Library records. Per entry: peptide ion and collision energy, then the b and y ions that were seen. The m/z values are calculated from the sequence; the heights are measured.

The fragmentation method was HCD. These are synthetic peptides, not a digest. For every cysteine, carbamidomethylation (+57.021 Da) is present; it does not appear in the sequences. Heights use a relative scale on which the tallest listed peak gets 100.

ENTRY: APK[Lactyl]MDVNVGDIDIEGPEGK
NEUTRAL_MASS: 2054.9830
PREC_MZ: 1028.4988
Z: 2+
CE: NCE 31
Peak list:
147.113 11 = y1 / 169.097 20 = b2 / 204.134 24 = y2 / 333.177 2 = y3 /
369.213 100 = b3 / 430.230 24 = y4 / 487.251 56 = y5 / 500.254 22 = b4 /
615.281 25 = b5 / 616.294 37 = y6 / 714.349 16 = b6 / 729.378 14 = y7 /
785.377 2 = b14(2+) / 844.396 17 = y16(2+) / 844.405 17 = y8 / 927.460 13 = b8 /
944.454 1 = y17(2+) / 957.489 11 = y9 / 984.482 7 = b9 / 992.980 32 = y18(2+) /
1072.516 7 = y10 / 1099.509 3 = b10 / 1129.537 81 = y11 / 1212.593 9 = b11 /
1228.606 25 = y12 / 1327.620 4 = b12 / 1342.649 20 = y13 / 1440.704 2 = b13 /
1441.717 18 = y14 / 1556.744 24 = y15 / 1569.746 3 = b14 / 1626.768 1 = b15 /
1687.784 25 = y16 / 1852.863 2 = b17 / 1887.900 1 = y17

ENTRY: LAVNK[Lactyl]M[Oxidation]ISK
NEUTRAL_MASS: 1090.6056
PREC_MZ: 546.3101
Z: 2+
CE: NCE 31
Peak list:
147.113 26 = y1 / 185.128 100 = b2 / 234.145 27 = y2 / 284.197 8 = b3 /
347.229 9 = y3 / 347.694 1 = y5(2+) / 398.240 4 = b4 / 404.715 2 = y6(2+) /
454.250 19 = y7(2+) / 489.768 4 = y8(2+) / 494.264 14 = y4 / 598.356 3 = b5 /
694.380 23 = y5 / 808.423 63 = y6 / 858.475 1 = b7 / 907.492 57 = y7 /
978.529 23 = y8

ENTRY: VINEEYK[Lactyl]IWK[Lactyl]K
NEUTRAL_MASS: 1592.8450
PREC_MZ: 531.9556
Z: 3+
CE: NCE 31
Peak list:
147.113 16 = y1 / 213.160 10 = b2 / 267.158 2 = y3(2+) / 323.700 2 = y4(2+) /
327.203 2 = b3 / 347.229 18 = y2 / 423.758 3 = y5(2+) / 456.245 5 = b4 /
474.737 1 = b7(2+) / 531.279 100 = b8(2+) / 533.308 30 = y3 / 585.288 6 = b5 /
634.332 1 = y8(2+) / 646.392 26 = y4 / 691.354 1 = y9(2+) / 724.377 1 = b10(2+) /
748.351 3 = b6 / 846.508 6 = y5 / 1009.572 2 = y6 / 1061.551 1 = b8 /
1138.614 1 = y7 / 1247.631 1 = b9 / 1267.657 1 = y8

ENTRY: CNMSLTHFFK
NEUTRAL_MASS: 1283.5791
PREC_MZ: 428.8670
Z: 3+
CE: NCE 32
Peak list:
147.113 100 = y1 / 221.128 2 = y3(2+) / 275.081 67 = b2 / 289.658 55 = y4(2+) /
294.181 62 = y2 / 340.182 67 = y5(2+) / 396.724 61 = y6(2+) / 406.121 35 = b3 /
422.676 20 = b7(2+) / 440.240 40 = y7(2+) / 441.250 97 = y3 / 493.153 11 = b4 /
496.210 1 = b8(2+) / 505.760 59 = y8(2+) / 562.781 6 = y9(2+) / 569.744 1 = b9(2+) /
578.309 68 = y4 / 606.237 1 = b5 / 679.356 89 = y5 / 792.440 38 = y6 /
844.344 2 = b7 / 879.472 65 = y7 / 1010.513 3 = y8

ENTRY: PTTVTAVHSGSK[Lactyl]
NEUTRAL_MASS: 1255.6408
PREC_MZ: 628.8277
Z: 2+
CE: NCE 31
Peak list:
110.071 100 = imm(H) / 199.108 69 = b2 / 219.134 26 = y1 / 300.155 32 = b3 /
306.166 11 = y2 / 399.224 19 = b4 / 447.738 2 = b9(2+) / 450.219 38 = y4 /
476.248 4 = b10(2+) / 580.301 8 = y11(2+) / 587.278 44 = y5 / 670.377 8 = b7 /
686.347 23 = y6 / 757.384 12 = y7 / 858.432 72 = y8 / 951.489 3 = b10 /
957.500 39 = y9 / 1058.548 24 = y10 / 1159.595 19 = y11

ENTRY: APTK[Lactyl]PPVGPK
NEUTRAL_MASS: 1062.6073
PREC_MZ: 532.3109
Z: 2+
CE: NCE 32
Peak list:
147.113 25 = y1 / 169.097 19 = b2 / 244.166 5 = y2 / 249.158 4 = y5(2+) /
270.145 8 = b3 / 284.160 5 = b5(2+) / 301.187 7 = y3 / 382.221 1 = b7(2+) /
397.742 1 = y7(2+) / 400.255 1 = y4 / 448.266 1 = y8(2+) / 470.261 12 = b4 /
496.792 45 = y9(2+) / 594.361 100 = y6 / 763.435 3 = b7 / 794.477 12 = y7 /
820.456 2 = b8 / 895.525 28 = y8 / 992.578 2 = y9

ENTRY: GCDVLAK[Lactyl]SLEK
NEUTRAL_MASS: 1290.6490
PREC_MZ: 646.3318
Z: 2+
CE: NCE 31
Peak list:
147.113 100 = y1 / 276.155 34 = y2 / 333.086 22 = b3 / 389.239 13 = y3 /
408.700 2 = b7(2+) / 432.155 30 = b4 / 476.271 74 = y4 / 508.758 5 = b9(2+) /
537.806 5 = y9(2+) / 676.388 28 = y5 / 747.425 94 = y6 / 860.509 98 = y7 /
959.577 13 = y8 / 1074.604 51 = y9

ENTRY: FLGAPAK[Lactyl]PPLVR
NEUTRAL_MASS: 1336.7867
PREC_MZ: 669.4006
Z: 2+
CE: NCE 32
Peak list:
175.119 58 = y1 / 261.160 26 = b2 / 318.181 59 = b3 / 387.271 1 = y3 /
389.218 11 = b4 / 391.250 10 = y6(2+) / 426.769 2 = y7(2+) / 475.295 53 = y8(2+) /
484.324 1 = y4 / 510.814 4 = y9(2+) / 557.308 10 = b6 / 581.377 46 = y5 /
757.424 2 = b7 / 781.493 10 = y6 / 852.530 9 = y7 / 949.583 100 = y8 /
1077.641 20 = y10 / 1190.726 2 = y11

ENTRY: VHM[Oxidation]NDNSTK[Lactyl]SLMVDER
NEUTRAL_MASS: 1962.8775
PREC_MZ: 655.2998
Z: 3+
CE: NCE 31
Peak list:
175.119 72 = y1 / 237.135 38 = b2 / 259.632 5 = y4(2+) / 304.162 84 = y2 /
364.145 7 = b6(2+) / 384.170 13 = b3 / 419.188 11 = y3 / 425.210 2 = y7(2+) /
498.213 14 = b4 / 518.257 31 = y4 / 525.268 15 = y8(2+) / 649.297 100 = y5 /
658.301 6 = b11(2+) / 762.381 26 = y6 / 773.355 3 = b13(2+) / 814.315 9 = b7 /
830.869 7 = b14(2+) / 849.413 45 = y7 / 915.362 11 = b8 / 1049.530 24 = y8 /
1150.577 4 = y9 / 1237.609 5 = y10 / 1315.595 3 = b11

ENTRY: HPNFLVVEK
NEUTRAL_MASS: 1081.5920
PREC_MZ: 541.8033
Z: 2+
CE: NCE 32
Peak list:
147.113 100 = y1 / 235.119 63 = b2 / 349.162 80 = b3 / 354.695 3 = b6(2+) /
375.224 41 = y3 / 404.229 4 = b7(2+) / 473.274 48 = y8(2+) / 474.292 21 = y4 /
496.230 8 = b4 / 587.376 11 = y5 / 609.314 11 = b5 / 708.383 31 = b6 /
734.445 11 = y6 / 807.451 25 = b7 / 848.488 27 = y7 / 936.494 8 = b8 /
945.540 57 = y8

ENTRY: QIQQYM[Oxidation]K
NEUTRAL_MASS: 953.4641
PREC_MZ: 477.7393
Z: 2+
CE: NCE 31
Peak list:
147.113 100 = y1 / 242.150 43 = b2 / 293.139 2 = y4(2+) / 294.148 77 = y2 /
357.168 12 = y5(2+) / 370.208 20 = b3 / 413.710 3 = y6(2+) / 457.212 90 = y3 /
498.267 1 = b4 / 585.270 54 = y4 / 713.329 66 = y5 / 808.366 5 = b6 /
826.413 16 = y6

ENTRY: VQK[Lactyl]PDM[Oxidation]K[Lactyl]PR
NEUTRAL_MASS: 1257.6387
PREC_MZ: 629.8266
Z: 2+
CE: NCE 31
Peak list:
175.119 4 = y1 / 228.134 44 = b2 / 272.172 8 = y2 / 394.186 1 = b6(2+) /
416.205 13 = y6(2+) / 428.250 38 = b3 / 472.288 4 = y3 / 494.244 1 = b7(2+) /
516.263 31 = y7(2+) / 542.771 1 = b8(2+) / 619.323 10 = y4 / 734.350 4 = y5 /
831.403 100 = y6 / 1031.519 27 = y7 / 1159.578 1 = y8

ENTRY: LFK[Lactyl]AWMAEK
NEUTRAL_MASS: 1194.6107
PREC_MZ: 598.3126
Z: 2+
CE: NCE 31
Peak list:
147.113 43 = y1 / 261.160 23 = b2 / 276.155 19 = y2 / 347.193 27 = y3 /
425.220 2 = b6(2+) / 461.276 24 = b3 / 468.236 13 = y7(2+) / 478.233 28 = y4 /
532.313 6 = b4 / 541.771 14 = y8(2+) / 664.312 36 = y5 / 718.392 3 = b5 /
735.349 100 = y6 / 849.433 2 = b6 / 920.470 37 = b7 / 935.466 66 = y7 /
1082.534 10 = y8